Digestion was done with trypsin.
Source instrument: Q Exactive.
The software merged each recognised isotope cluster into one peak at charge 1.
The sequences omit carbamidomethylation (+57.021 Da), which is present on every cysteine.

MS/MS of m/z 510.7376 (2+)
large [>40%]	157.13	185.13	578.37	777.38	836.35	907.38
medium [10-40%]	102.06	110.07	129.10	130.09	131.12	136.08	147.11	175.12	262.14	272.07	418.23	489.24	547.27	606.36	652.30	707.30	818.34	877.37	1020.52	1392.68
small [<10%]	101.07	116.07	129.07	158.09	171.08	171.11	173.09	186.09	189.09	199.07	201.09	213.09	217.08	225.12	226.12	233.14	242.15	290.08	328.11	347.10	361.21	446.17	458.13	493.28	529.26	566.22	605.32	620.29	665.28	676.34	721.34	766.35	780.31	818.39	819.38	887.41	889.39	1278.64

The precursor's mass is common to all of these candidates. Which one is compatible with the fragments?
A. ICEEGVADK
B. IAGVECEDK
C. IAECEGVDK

C = IAECEGVDK. How many b and y ions match? 3 for A, 6 for B and 9 for C.

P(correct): 0.99
Ions assigned: y1+ 147.11 | y2+ 262.14 | y3+ 361.21 | y4+ 418.23 | y5+ 547.27 | y6+ 707.30 | y7+ 836.35 | y8+ 907.38 | b2+ 185.13 | y1-H2O+ 129.10 | y1-NH3+ 130.09 | y5-H2O+ 529.26 | a2+ 157.13 | internal AE-CO 173.09 | internal AE 201.09 | internal EC-H2O 272.07 | internal EC 290.08 | internal CEG 347.10 | internal CEGV 446.17 | E immonium 102.06